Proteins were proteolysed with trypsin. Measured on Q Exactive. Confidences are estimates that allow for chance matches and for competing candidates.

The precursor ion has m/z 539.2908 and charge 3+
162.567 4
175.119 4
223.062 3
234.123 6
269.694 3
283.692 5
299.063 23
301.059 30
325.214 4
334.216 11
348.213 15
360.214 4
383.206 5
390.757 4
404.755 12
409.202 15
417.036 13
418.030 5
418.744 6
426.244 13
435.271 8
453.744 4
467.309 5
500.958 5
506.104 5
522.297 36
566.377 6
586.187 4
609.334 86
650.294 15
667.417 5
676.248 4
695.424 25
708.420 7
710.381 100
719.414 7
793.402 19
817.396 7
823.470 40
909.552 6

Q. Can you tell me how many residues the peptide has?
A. It contains 13 residues.

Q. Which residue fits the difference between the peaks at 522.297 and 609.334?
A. The residue matching the gap of 87.037 is serine (S), residue mass 87.032.

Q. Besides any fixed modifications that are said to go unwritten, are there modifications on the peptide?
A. Yes, the peptide carries phosphorylation on S4.

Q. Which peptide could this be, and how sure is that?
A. KRLS[+79.9663]VELTSSLFR
ID confidence: near certain, 99%

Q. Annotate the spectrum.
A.
175.119	y1
435.271	y3
522.297	y4
609.334	y5
710.381	y6
823.470	y7
793.402	b6
453.744	b7²⁺
467.309	b4-H3PO4
566.377	b5-H3PO4
283.692	b5-H3PO4²⁺
695.424	b6-H3PO4
348.213	b6-H3PO4²⁺
404.755	b7-H3PO4²⁺
909.552	b8-H3PO4